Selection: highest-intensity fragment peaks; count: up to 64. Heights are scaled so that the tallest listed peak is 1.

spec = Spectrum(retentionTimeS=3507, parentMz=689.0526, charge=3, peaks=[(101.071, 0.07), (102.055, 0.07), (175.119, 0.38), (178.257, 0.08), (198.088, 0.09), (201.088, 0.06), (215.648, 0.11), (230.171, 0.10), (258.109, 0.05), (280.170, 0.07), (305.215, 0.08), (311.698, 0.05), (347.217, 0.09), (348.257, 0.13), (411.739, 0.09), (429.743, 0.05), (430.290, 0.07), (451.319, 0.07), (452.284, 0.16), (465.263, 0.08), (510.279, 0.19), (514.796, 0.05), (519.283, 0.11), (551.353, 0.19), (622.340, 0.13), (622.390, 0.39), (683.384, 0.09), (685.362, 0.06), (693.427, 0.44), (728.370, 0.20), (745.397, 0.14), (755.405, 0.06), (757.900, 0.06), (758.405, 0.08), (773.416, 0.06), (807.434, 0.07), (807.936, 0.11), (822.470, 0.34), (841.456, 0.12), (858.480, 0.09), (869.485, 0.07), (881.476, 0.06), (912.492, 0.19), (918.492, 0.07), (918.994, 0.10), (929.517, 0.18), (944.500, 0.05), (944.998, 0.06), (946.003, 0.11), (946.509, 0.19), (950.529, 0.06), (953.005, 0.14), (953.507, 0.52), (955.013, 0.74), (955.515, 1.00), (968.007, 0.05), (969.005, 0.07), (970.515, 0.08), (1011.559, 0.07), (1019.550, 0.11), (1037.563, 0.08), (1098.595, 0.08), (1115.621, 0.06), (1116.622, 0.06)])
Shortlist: {"[TMTpro]-FVAAEQSVALGEEVRR": 0.99}
Modifications: a TMTpro tag on the N-terminus | Elemental formula: C84[13C]7H150N24[15N]2O28 | Precursor mass error: +3.4 ppm | Share of listed intensity explained: 50% | Protein match: Heat shock 70 kDa protein 12B (Hspa12b, Q9CZJ2) | Residues: 577-592 | Neutral mass: 2064.136 Da | Order taken from the database: G11-E12, V14-R15
Marked peaks: 175.119 y1, 430.290 y3, 215.648 y3++, 280.170 y4++, 745.397 y6, 858.480 y7, 429.743 y7++, 929.517 y8, 465.263 y8++, 514.796 y9++, 1115.621 y10, 622.340 y11++, 757.900 y14++, 807.434 y15++, 452.284 b1, 551.353 b2, 622.390 b3, 693.427 b4, 822.470 b5, 950.529 b6, 1037.563 b7, 728.370 y6-NH3, 841.456 y7-NH3, 912.492 y8-NH3, 1011.559 y9-NH3, 1098.595 y10-NH3, 1019.550 b7-H2O, 201.088 int. AE, 258.109 int. EQ, 101.071 imm Q, 102.055 imm E, 305.215 whole tag, 758.405 y14++ isotope, 807.936 y15++ isotope, 1116.622 y10 isotope

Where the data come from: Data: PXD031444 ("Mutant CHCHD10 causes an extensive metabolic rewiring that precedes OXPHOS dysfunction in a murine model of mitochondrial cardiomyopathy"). The sample was obtained from Mus musculus. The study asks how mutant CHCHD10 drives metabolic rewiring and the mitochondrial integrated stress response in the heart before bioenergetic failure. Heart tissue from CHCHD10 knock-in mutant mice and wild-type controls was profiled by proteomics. Experimental condition: material: heart. Digest: trypsin. Precursors were fragmented using HCD; instrument: Orbitrap Fusion Lumos.